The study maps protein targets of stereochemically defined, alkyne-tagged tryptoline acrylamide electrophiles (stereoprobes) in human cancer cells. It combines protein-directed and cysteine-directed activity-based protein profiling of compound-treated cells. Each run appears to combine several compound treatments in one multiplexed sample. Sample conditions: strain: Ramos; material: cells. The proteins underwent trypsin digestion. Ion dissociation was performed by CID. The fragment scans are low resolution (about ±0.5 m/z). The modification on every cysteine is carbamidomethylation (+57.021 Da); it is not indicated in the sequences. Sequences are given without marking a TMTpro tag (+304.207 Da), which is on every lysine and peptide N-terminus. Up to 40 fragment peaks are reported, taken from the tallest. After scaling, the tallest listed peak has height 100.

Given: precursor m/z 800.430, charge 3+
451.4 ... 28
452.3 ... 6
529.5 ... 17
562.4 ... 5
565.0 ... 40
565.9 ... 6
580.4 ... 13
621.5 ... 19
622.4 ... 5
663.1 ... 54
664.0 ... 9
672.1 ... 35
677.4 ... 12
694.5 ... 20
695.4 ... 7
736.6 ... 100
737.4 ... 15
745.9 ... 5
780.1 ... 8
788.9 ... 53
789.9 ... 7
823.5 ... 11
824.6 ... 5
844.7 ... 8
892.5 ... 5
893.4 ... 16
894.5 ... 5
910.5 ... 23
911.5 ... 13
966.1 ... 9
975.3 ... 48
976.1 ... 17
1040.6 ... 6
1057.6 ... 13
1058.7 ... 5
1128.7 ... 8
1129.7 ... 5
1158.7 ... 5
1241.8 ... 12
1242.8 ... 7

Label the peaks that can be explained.
451.4: y1
529.5: y6^2 or b6^2
562.4: y2-H2O
565.0: b7^2
580.4: y2
621.5: b8^2
663.1: b9-H2O^2 or y9-H2O^2
672.1: b9^2 or y9^2
677.4: y3-NH3
694.5: y3
695.4: y3 isotope
736.6: b10-H2O^2
780.1: b11-H2O^2
788.9: b11^2
823.5: y4
824.6: y4 isotope
844.7: b12-H2O^2
892.5: y5-H2O
893.4: y5-NH3
894.5: y5-NH3 isotope
910.5: y5
911.5: y5 isotope
975.3: b14^2
1057.6: y6 or b6
1128.7: b7
1129.7: b7 isotope
1158.7: y7
1241.8: b8
1242.8: b8 isotope

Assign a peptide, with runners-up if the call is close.
FSEEFLALTFSENEK (prob. 0.99)